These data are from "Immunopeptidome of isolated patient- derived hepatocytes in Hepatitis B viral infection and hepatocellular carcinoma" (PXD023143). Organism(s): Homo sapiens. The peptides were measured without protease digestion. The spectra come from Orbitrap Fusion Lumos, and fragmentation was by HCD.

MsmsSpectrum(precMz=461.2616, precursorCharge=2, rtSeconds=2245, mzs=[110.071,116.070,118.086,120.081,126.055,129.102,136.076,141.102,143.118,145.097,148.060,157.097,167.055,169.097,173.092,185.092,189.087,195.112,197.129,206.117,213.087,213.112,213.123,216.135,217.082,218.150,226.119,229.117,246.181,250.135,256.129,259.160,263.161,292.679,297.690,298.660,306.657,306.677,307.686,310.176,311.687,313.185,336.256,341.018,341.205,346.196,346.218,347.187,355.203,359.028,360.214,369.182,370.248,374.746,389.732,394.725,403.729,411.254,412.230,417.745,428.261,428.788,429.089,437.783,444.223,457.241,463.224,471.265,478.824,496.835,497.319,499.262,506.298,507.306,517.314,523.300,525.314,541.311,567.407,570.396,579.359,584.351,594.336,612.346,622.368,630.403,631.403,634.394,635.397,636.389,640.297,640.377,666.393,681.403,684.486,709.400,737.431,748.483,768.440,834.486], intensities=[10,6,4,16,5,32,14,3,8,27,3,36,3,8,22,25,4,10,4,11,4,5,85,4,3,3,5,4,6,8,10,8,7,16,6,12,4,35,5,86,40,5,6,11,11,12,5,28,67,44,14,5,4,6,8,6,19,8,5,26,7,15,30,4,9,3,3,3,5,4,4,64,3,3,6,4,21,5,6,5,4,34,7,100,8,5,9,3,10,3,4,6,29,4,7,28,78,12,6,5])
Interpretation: SPASRIPPP
Match confidence: secure, 99%
Runners-up: none found
PTMs: none | Monoisotopic mass: 920.5080 Da | Share of listed intensity explained: 58% | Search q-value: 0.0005 | Residues the ladder does not order: none
Annotated peaks:
y1	116.070
y2	213.123
y3	310.176
y5	579.359
y6	666.393
y7	737.431
y8	834.486
y8²⁺	417.745
b2	185.092
b3	256.129
b5	499.262
b5²⁺	250.135
b6	612.346
b6²⁺	306.677
b7	709.400
b7²⁺	355.203
b8²⁺	403.729
y2-H2O	195.112
y7-H2O²⁺	360.214
b6-H2O	594.336
b7-H2O²⁺	346.196
b8-H2O²⁺	394.725
a2	157.097
a5	471.265
a6	584.351
a7	681.403
int PA-CO	141.102
int PA	169.097
int PASR	412.230
int ASRI	428.261
int PASRI	525.314
int PASRIP	622.368